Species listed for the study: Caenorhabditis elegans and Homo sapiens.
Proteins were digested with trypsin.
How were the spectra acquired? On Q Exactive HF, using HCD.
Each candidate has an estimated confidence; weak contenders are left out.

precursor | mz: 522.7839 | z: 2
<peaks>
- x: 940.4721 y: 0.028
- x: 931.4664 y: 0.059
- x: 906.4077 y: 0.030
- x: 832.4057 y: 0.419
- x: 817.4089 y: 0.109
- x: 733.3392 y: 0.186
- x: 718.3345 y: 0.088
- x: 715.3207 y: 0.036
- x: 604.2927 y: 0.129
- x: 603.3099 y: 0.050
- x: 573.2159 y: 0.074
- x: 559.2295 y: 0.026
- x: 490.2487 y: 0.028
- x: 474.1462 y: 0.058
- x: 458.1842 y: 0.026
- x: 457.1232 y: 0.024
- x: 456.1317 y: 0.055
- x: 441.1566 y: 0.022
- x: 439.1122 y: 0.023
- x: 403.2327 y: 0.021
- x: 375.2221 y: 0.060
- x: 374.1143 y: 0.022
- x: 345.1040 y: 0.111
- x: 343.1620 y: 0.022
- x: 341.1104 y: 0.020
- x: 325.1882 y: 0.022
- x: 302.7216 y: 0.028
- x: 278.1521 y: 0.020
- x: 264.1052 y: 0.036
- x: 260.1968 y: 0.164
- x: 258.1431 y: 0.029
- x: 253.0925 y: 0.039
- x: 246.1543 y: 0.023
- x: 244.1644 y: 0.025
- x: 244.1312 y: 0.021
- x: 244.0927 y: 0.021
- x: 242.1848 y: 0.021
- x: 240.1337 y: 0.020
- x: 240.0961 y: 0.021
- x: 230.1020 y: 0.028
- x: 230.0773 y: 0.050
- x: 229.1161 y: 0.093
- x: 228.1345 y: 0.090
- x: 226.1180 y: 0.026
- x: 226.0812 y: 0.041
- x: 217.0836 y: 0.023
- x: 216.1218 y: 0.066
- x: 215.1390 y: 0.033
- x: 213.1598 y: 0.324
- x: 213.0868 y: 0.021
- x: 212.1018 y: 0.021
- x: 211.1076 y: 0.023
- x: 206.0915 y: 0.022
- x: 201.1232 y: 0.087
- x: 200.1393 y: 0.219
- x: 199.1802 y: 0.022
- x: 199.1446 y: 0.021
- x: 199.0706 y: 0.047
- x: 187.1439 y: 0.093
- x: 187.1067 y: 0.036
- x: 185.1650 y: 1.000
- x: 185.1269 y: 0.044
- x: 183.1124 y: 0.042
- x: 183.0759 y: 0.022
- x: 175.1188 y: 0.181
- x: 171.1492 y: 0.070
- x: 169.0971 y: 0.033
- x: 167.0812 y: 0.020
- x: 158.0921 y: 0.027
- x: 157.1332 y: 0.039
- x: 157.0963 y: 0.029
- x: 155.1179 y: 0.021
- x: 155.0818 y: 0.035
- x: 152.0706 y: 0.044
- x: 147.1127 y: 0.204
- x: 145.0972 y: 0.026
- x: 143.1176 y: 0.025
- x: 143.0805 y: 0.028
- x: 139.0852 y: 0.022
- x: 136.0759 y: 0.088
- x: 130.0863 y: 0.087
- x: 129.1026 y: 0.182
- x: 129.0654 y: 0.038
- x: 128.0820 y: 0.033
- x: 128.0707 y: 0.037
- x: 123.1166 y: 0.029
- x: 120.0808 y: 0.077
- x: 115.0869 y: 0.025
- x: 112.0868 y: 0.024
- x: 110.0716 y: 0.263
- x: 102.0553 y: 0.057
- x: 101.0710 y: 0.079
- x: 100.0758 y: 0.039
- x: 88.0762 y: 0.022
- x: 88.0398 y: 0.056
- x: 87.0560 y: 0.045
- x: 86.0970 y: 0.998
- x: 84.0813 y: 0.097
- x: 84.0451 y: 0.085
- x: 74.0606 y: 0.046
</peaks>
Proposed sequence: LVVENDDLK
How sure: high
Modifications: none
Chemical formula: C45H77N11O17
Precursor error: +3.2 ppm
Protein match: Lamin-1 (lmn-1, Q21443)
Location: 172-180
Neutral mass: 1043.553 Da
Residues whose order the peaks leave open: none
Ions assigned: 185.1650 [a2+], 86.0970 [L/I immonium], 832.4057 [y7+], 213.1598 [b2+], 147.1127 [y1+], 733.3392 [y6+], 129.1026 [y1-H2O+], 260.1968 [y2+], 604.2927 [y5+], 345.1040 [internal NDD], 84.0813 [K-NH3 immonium], 229.1161 [internal VE], 201.1232 [internal VE-CO], 130.0863 [y1-NH3+], 84.0451 [E-H2O immonium], 171.1492 [internal VV-CO], 375.2221 [y3+], 931.4664 [y8+], 474.1462 [internal ENDD], 102.0553 [E immonium], 88.0398 [D immonium], 230.0773 [internal ND], 87.0560 [N immonium], 226.0812 [internal EN-H2O], 715.3207 [y6-H2O+], 490.2487 [y4+], 211.1076 [internal VE-H2O], 343.1620 [internal VEN], 242.1848 [y2-H2O+], 244.0927 [internal EN], 199.1446 [internal VV]